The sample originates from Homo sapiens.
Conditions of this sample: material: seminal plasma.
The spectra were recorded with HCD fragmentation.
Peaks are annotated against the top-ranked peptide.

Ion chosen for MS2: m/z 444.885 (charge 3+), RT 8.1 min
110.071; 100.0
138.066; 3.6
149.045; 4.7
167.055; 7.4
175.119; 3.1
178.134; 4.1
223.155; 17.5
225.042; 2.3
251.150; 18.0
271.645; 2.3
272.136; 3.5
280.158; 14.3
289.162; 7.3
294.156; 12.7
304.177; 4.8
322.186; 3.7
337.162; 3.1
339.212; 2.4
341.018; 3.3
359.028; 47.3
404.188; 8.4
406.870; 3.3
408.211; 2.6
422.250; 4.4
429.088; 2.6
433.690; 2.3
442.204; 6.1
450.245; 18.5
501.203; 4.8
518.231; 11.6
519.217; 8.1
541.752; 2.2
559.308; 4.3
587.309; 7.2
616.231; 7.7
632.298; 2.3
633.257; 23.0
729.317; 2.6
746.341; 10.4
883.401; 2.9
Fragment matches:
289.162,y2 +RN
404.188,y3 +D
518.231,y4 +N
633.257,y5 +N(+0.98)
746.341,y6 +L
883.401,y7 +H
442.204,y7(2+)
541.752,y9(2+) +AQ
251.150,b2 +HL
322.186,b3 +A
450.245,b4 +Q
587.309,b5 +H
294.156,b5(2+)
408.211,b7(2+) +LN(+0.98)
272.136,y2-17
501.203,y4-17
616.231,y5-17
729.317,y6-17
433.690,y7-17(2+)
304.177,b3-18
223.155,a2
422.250,a4
559.308,a5
337.162,internal AQH
110.071,imm. H
Potential peptides:
#1 HLAQHLN(+0.98)NDRN	highly likely, 95%
Mods: deamidation on N7; Elemental formula: C54H85N21O19; Cleavages seen: 8 of 10; Protein match: Semenogelin-1 (SEMG1, P04279); Organism: Homo sapiens; Precursor neutral mass: 1331.633 Da